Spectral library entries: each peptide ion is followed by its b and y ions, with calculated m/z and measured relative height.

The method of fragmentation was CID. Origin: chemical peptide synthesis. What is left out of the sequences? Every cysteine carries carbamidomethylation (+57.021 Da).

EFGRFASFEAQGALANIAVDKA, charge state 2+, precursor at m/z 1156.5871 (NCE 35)
333.177 7 y3
334.140 1 b3
432.245 15 y4
490.241 10 b4
503.282 38 y5
616.366 14 y6
621.346 2 y13^2
637.309 8 b5
664.307 2 b12^2
685.867 2 y14^2
699.826 5 b13^2
708.346 30 b6
730.409 33 y7
756.367 4 b14^2
759.402 3 y15^2
791.886 7 b15^2
795.378 19 b7
801.446 49 y8
838.436 4 y17^2
848.908 11 b16^2
905.450 46 b17^2
914.531 40 y9
940.968 11 b18^2
942.447 39 b8
985.568 13 y10
990.502 17 b19^2
1018.532 41 y20^2
1042.589 56 y11
1048.016 15 b20^2
1071.489 100 b9
1092.066 89 y21^2
1112.063 5 b21^2
1142.526 27 b10
1170.648 9 y12
1241.685 62 y13
1270.585 88 b11
1327.607 21 b12
1370.727 28 y14
1398.644 61 b13
1511.728 82 b14
1517.796 10 y15
1582.765 59 b15
1604.828 18 y16
1675.865 4 y17
1696.808 29 b16
1809.892 56 b17
1822.933 4 y18
1880.929 39 b18
1979.997 32 b19

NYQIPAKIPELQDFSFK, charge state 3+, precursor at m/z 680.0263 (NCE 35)
191.110 1 y3^2
264.644 1 y4^2
278.114 4 b2
294.181 1 y2
322.158 1 y5^2
381.213 1 y3
386.187 1 y6^2
406.172 14 b3
408.224 1 b7^2
442.729 1 y7^2
464.766 1 b8^2
507.251 1 y8^2
513.293 1 b9^2
519.256 15 b4
528.282 2 y4
555.777 15 y9^2
577.814 1 b10^2
612.319 2 y10^2
616.309 2 b5
634.356 3 b11^2
643.309 4 y5
676.366 1 y11^2
687.346 1 b6
698.385 1 b12^2
711.885 1 y12^2
755.899 1 b13^2
760.411 100 y13^2
771.367 3 y6
815.441 2 b7
816.953 38 y14^2
829.433 1 b14^2
872.949 11 b15^2
880.983 40 y15^2
884.451 3 y7
928.525 8 b8
946.483 1 b16^2
962.514 1 y16^2
1013.494 1 y8
1025.578 1 b9
1110.547 6 y9
1154.620 1 b10
1223.631 1 y10
1267.704 1 b11
1422.763 1 y12
1519.816 1 y13
1632.900 1 y14

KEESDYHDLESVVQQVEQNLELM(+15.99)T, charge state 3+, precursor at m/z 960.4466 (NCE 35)
376.659 1 b6^2
380.185 8 y3
387.187 1 b3
445.188 1 b7^2
502.701 6 b8^2
509.228 4 y4
559.243 3 b9^2
589.246 4 b5
622.312 2 y5
623.765 19 b10^2
667.281 8 b11^2
716.815 33 b12^2
736.355 4 y6
752.310 6 b6
766.349 48 b13^2
830.378 40 b14^2
864.413 14 y7
889.369 14 b7
894.408 46 b15^2
943.942 86 b16^2
993.456 12 y8
1004.396 4 b8
1008.463 12 b17^2
1064.515 5 y18^2
1072.493 26 b18^2
1092.524 10 y9
1117.480 4 b9
1129.514 17 b19^2
1186.056 19 b20^2
1203.560 10 y20^2
1220.583 13 y10
1246.522 6 b10
1250.577 73 b21^2
1307.119 100 b22^2
1311.597 1 y22^2
1333.554 2 b11
1348.641 14 y11
1376.119 1 y23^2
1380.637 7 b23^2
1432.623 1 b12
1447.710 7 y12
1531.691 4 b13
1546.778 2 y13
1633.810 3 y14
1659.750 1 b14
1762.853 1 y15
1787.808 1 b15
1990.964 1 y17

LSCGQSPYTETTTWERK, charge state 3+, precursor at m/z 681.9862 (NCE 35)
201.123 1 b2
303.214 3 y2
360.195 1 y5^2
361.154 4 b3
410.719 1 y6^2
418.175 3 b4
432.257 1 y3
461.243 2 y7^2
546.234 4 b5
576.288 3 y9^2
618.336 4 y4
633.266 6 b6
657.820 1 y10^2
706.346 26 y11^2
719.383 1 y5
730.319 1 b7
749.862 66 y12^2
813.892 22 y13^2
820.431 1 y6
842.402 99 y14^2
893.382 1 b8
921.479 3 y7
922.418 100 y15^2
949.423 3 b16^2
965.934 30 y16^2
994.430 1 b9
1050.521 1 y8
1123.472 1 b10
1151.569 1 y9
1224.520 1 b11
1314.632 1 y10
1411.685 1 y11
1498.717 1 y12

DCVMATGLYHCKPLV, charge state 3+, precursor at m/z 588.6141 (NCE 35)
231.170 4 y2
276.065 12 b2
308.678 1 y5^2
328.223 3 y3
375.133 8 b3
377.207 1 y6^2
456.318 3 y4
458.739 3 y7^2
506.174 3 b4
515.281 4 y8^2
543.792 4 y9^2
574.747 3 b10^2
577.211 6 b5
594.316 7 y10^2
616.349 1 y5
629.834 30 y11^2
654.762 1 b11^2
678.259 6 b6
695.354 100 y12^2
718.810 1 b12^2
744.889 57 y13^2
753.408 1 y6
767.336 2 b13^2
823.878 3 b14^2
848.364 1 b8
916.471 1 y7
1011.427 1 b9
1029.555 1 y8
1086.576 1 y9
1187.624 1 y10
1258.661 1 y11
1308.517 1 b11

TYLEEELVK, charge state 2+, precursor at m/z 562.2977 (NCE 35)
246.181 1 y2
265.118 30 b2
359.265 1 y3
378.202 8 b3
430.242 4 y7^2
488.308 3 y4
507.245 4 b4
511.774 3 y8^2
617.350 10 y5
636.288 1 b5
746.393 32 y6
765.330 1 b6
859.477 100 y7
878.414 2 b7
977.483 5 b8
1022.540 1 y8

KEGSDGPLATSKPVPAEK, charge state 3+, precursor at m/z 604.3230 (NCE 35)
222.626 2 y4^2
258.145 5 b2
259.116 1 b5^2
276.155 3 y2
287.627 1 b6^2
315.166 1 b3
320.687 2 y6^2
336.153 1 b7^2
347.193 2 y3
384.734 4 y7^2
392.695 1 b8^2
402.198 1 b4
428.214 3 b9^2
428.250 3 y8^2
444.245 34 y4
478.738 10 b10^2
478.774 10 y9^2
514.293 6 y10^2
517.225 19 b5
522.254 1 b11^2
543.314 2 y5
574.247 6 b6
586.301 5 b12^2
619.361 3 y12^2
640.366 76 y6
647.872 54 y13^2
671.299 1 b7
684.362 7 b14^2
705.385 5 y14^2
732.888 1 b15^2
768.407 19 b16^2
768.461 19 y7
777.412 64 y16^2
784.384 13 b8
832.928 51 b17^2
841.933 100 y17^2
855.421 28 b9
855.493 28 y8
956.468 20 b10
956.541 20 y9
1027.578 5 y10
1043.500 14 b11
1140.662 1 y11
1171.595 2 b12
1237.715 1 y12
1294.737 1 y13
1367.717 1 b14
1409.763 1 y14